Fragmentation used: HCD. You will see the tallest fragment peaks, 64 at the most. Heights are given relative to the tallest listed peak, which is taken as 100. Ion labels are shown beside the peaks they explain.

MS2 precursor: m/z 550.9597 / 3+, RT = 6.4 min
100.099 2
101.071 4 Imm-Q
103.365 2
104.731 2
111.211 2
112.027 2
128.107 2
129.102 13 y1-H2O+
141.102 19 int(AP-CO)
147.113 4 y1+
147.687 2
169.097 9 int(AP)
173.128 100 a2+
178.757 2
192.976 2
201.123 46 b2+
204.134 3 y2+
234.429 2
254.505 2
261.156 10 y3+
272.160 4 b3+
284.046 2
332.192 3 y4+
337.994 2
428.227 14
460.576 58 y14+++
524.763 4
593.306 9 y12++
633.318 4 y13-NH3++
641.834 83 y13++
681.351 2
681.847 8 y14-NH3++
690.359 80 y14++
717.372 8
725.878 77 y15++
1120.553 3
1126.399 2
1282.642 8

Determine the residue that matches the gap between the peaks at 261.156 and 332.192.
Observed difference: 71.036. Matching residue: alanine (A). Residue mass: 71.037.

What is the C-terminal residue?
K = lysine.

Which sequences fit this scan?
TVAPPGARQGQQQAGGK
Confidence: firm, 99%